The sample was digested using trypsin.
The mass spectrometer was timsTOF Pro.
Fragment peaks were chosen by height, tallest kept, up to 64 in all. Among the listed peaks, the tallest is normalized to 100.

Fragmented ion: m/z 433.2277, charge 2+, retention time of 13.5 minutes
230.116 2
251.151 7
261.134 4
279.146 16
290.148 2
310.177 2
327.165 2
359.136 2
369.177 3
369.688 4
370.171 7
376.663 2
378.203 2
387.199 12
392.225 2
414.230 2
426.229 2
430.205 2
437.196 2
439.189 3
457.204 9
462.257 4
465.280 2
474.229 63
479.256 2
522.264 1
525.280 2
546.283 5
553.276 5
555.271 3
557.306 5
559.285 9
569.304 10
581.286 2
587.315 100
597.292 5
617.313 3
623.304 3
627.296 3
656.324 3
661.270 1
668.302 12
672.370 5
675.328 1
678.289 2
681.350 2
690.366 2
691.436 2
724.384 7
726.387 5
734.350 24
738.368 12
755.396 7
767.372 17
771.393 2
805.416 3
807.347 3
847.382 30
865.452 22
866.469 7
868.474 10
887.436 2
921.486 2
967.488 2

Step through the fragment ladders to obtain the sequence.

The neutral mass calculated from the precursor m/z 433.2277 and charge 2+ is 864.441 Da.

The y-ion series, read from the C-terminus, with a start of 19.018 (water plus a proton):
y2 290.148: +271.130 = maybe D + R; order not shown
y3 387.199: +97.051 = P
y4 474.229: +87.030 = S
y5 587.315: +113.086 = L/I
y6 724.384: +137.069 = H
Step from the final y ion to the whole peptide (MH+): 141.06 = L/I with the terminal +27.99

Start at 1.007 (a proton) and follow the b series from the N-terminus:
b 279.146: +278.139 = a stretch that the mass alone does not identify
b 392.225: +113.079 = L/I
b 479.256: +87.031 = S
Last b ion to whole peptide (MH+, less water): 368.18 = a stretch that the mass alone does not identify

That gives [+27.9949]-LHLSP(271.130 Da); these steps do not settle the rest. Each L may be isoleucine.

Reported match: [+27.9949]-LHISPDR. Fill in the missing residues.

The gap of 271.130 is DR, calculated 271.128.
Total: 864.445 Da calculated, 864.441 Da from the precursor.

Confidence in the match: strong
Assignments:
290.148: y2+
387.199: y3+
474.229: y4+
587.315: y5+
724.384: y6+
279.146: b2+
392.225: b3+
479.256: b4+
370.171: y3-NH3+
457.204: y4-NH3+
569.304: y5-H2O+
261.134: b2-H2O+
251.151: a2+
865.452: p+